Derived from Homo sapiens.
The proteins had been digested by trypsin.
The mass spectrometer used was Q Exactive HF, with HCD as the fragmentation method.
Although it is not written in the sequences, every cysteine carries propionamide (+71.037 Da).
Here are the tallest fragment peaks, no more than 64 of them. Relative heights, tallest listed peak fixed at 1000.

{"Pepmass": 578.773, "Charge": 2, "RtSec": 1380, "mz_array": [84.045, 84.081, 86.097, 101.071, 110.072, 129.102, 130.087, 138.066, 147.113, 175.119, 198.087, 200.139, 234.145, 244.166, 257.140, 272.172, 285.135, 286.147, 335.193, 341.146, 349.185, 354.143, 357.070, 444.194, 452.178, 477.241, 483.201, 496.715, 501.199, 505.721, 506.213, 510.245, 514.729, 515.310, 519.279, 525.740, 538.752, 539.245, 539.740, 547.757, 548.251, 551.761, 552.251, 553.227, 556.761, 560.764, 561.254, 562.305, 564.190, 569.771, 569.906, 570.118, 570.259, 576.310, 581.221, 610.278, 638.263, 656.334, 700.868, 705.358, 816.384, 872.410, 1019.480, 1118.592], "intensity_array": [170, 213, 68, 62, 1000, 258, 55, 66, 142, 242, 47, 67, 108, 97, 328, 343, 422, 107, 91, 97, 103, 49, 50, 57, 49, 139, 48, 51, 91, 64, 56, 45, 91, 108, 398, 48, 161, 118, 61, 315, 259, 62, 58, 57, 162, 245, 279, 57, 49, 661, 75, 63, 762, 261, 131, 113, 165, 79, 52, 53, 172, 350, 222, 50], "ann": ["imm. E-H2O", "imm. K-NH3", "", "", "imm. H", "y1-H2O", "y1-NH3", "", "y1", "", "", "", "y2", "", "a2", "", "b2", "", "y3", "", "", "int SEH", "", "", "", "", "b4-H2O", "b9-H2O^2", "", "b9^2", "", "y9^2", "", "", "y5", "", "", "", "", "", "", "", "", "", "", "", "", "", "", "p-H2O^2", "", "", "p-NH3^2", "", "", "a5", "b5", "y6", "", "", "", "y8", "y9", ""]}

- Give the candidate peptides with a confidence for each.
  HFSEHPSTSK
Match confidence: 99%